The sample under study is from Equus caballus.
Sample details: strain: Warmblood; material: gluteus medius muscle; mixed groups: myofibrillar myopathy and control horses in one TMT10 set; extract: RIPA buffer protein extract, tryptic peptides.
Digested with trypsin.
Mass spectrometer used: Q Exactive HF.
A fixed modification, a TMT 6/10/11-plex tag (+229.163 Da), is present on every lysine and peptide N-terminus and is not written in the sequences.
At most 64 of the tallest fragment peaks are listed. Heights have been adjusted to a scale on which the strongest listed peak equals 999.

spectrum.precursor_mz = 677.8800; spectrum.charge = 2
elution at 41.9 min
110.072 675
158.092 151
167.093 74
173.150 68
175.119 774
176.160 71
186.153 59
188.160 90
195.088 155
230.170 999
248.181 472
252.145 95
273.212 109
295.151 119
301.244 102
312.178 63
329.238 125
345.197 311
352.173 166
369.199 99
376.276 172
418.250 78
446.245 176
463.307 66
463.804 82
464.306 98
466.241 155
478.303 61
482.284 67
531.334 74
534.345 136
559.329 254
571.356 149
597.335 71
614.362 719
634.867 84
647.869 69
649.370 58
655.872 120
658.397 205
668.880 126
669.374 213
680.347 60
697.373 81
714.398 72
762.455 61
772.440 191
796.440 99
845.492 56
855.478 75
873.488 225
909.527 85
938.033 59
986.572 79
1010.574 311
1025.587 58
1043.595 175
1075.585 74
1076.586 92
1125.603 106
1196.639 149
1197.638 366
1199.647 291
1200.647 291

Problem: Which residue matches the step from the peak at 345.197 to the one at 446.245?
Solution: For a gap of 101.048, the match is threonine (T), with residue mass 101.048.

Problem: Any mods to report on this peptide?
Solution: Modifications to report: none.

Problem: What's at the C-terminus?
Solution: Arginine, i.e. R.

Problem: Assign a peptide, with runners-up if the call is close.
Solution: DTLVNTIGHR, near certain, 99%

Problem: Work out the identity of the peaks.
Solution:
cleaved tag: 230.17
y1: 175.12
H immonium: 110.07
b1: 345.20
y9: 1010.57
b3: 559.33
b6: 873.49
parent-NH3++: 669.37
b4: 658.40
b5: 772.44
b2: 446.25
b8: 1043.60
y3-NH3: 352.17
int. GH: 195.09
y1-NH3: 158.09
parent-H2O++: 668.88
y2-NH3: 295.15
y3: 369.20
y7: 796.44
y8: 909.53
y6: 697.37
b7: 986.57
a2: 418.25
b6-H2O: 855.48
int. GH-CO: 167.09
a3: 531.33
y4: 482.28
y2: 312.18
y6-NH3: 680.35
b8-H2O: 1025.59
a6: 845.49
Probably co-isolated: VMKHPTDLDASK/3 at m/z 677.06, with y1 376.28, y2 463.31, y3 534.35, y4 649.37, y5 762.46, y8 1075.59